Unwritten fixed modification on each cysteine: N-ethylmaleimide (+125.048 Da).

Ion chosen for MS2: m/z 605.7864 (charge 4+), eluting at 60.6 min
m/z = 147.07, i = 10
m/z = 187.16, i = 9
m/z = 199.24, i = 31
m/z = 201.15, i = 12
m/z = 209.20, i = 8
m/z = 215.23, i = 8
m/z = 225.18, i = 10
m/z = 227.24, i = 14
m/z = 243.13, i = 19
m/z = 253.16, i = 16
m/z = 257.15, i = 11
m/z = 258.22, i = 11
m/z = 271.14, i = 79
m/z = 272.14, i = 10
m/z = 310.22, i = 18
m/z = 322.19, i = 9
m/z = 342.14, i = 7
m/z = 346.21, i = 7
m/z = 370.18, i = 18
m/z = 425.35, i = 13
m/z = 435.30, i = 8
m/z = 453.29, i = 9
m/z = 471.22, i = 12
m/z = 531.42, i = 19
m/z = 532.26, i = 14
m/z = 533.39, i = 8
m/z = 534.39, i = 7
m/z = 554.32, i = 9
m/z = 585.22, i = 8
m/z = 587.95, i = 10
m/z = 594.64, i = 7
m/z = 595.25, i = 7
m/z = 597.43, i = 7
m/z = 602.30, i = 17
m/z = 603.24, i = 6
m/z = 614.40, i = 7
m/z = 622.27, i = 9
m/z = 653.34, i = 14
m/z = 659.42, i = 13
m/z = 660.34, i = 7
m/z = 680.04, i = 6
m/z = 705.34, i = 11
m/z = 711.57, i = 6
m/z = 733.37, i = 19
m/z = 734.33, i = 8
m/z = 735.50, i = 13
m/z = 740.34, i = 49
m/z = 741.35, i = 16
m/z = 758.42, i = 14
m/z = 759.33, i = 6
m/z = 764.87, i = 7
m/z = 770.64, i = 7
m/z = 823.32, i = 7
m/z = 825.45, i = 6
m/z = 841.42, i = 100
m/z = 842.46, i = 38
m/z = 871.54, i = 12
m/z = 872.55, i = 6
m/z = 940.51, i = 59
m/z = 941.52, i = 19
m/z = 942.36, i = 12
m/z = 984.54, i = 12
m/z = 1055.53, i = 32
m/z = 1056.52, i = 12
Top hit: ILQEYVEHQVDDAM(+15.99)MANAAQK
Confidence in the match: 0.80
Alternative assignments: ILQEYVEHQVDDAMM(+15.99)ANAAQK (confidence 0.05)
Protein's organism: Homo sapiens; Measured neutral mass: 2419.116 Da
Peaks accounted for for the first candidate: y1 = 147.07, a2 = 199.24, b2-H2O or y4 2+ = 209.20, b2 = 227.24, y2-H2O = 257.15, y3 = 346.21, y5 = 531.42, y6 = 602.30, y6 13C = 603.24, y7 = 733.37, y7 13C = 734.33, b12 2+ = 735.50, a8 = 984.54

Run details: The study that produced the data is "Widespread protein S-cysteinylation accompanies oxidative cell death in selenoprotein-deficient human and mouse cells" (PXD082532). The study's record names Homo sapiens and Mus musculus. Cleaved with trypsin. The fragmentation method was HCD, and the measurements were made on Orbitrap Fusion Lumos. Fragments were measured at unit resolution, so match them within 0.5 m/z.